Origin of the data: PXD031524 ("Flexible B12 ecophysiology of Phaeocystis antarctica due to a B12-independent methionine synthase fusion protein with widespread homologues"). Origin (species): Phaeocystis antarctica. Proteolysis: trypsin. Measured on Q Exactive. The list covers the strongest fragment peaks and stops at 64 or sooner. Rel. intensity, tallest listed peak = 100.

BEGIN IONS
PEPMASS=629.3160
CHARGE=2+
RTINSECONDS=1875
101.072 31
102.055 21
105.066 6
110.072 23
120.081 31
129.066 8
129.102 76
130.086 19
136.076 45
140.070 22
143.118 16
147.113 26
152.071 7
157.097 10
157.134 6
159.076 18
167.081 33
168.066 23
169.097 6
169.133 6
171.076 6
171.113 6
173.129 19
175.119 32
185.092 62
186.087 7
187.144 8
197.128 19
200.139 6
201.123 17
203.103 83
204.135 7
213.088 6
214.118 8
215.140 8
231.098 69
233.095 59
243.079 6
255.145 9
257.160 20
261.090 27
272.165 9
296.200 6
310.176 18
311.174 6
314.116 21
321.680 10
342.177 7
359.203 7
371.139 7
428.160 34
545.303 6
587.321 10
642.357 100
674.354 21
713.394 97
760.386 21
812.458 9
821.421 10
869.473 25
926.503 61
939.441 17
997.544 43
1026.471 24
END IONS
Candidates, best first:
1) EMAGGVAPSVSPR 99%
PTMs: none | Elemental formula: C52H88N16O18S | Error: -0.7 ppm | Intensity explained: 40% | Neutral mass: 1256.617 Da | Residues whose order the peaks leave open: E1-M2, S9-V10, S11-P12
Marked peaks: a(1) = 102.055, y(1) = 175.119, int AGG = 186.087, int GGV = 214.118, a(2) = 233.095, b(2)-H2O = 243.079, y(2)-NH3 = 255.145, b(2) = 261.090, b(3)-H2O = 314.116, y(6)(2+) = 321.680, y(3)-NH3 = 342.177, y(3) = 359.203, b(4)-H2O = 371.139, b(5)-H2O = 428.160, y(5) = 545.303, y(6) = 642.357, y(7) = 713.394, y(8) = 812.458, y(9) = 869.473, y(10) = 926.503, y(11) = 997.544